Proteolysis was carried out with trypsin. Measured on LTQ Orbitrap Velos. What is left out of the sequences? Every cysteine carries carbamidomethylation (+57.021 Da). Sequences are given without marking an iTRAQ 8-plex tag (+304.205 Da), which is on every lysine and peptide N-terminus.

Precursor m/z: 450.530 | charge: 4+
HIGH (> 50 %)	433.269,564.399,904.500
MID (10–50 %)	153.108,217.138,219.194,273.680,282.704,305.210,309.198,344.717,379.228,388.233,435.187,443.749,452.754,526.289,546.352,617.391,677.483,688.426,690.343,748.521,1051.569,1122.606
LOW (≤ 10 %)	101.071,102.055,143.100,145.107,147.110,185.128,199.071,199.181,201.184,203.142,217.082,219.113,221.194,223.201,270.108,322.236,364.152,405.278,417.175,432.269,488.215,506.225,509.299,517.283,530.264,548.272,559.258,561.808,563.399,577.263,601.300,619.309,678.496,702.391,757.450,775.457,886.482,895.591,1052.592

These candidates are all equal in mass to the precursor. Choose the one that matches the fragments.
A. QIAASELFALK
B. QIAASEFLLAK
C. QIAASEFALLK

Candidate C.

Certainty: confident
Fragment matches:
564.399 → y2
433.269 → b1
904.500 → b6
546.352 → b2
282.704 → y2++
677.483 → y3
1122.606 → b8
748.521 → y4
305.210 → tag ion
688.426 → b4
617.391 → b3
1051.569 → b7
435.187 → int ASEF
895.591 → y5
757.450 → b5-H2O
102.055 → imm(E)
775.457 → b5
217.082 → int SE
199.071 → int SE-H2O
101.071 → imm(Q)
886.482 → b6-H2O
219.113 → int FA
185.128 → int IA
405.278 → a1